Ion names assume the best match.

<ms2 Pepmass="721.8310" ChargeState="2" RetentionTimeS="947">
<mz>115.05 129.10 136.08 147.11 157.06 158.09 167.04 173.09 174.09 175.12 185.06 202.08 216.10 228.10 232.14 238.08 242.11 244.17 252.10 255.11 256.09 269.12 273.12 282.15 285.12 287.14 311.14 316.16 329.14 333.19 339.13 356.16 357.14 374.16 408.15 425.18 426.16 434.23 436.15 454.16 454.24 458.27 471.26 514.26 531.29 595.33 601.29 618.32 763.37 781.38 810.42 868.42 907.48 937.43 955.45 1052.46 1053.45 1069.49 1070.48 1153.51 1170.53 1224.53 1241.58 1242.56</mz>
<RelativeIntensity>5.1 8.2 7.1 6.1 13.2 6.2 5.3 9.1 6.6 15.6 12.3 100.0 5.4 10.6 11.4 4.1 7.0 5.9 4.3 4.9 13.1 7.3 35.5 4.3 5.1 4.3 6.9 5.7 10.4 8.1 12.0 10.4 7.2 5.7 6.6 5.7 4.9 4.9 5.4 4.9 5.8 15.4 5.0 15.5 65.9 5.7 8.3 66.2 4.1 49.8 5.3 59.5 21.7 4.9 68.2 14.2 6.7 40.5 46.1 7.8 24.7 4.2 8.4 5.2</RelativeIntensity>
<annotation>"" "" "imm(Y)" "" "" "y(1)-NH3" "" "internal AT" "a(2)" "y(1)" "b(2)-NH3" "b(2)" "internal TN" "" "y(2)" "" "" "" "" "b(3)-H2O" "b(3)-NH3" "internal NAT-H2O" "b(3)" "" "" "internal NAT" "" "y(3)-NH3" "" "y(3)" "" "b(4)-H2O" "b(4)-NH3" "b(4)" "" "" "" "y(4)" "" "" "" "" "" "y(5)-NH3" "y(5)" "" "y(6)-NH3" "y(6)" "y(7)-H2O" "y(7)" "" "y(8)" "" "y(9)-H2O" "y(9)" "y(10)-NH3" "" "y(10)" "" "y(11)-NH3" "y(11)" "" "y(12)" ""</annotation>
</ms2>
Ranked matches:
  SNATNSSYSPTTGR - secure
Precursor error: +2.8 ppm; Observed mass: 1441.647 Da

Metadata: Sample details: run type: standard. MS/MS fragmentation: HCD. Source: synthetic peptides.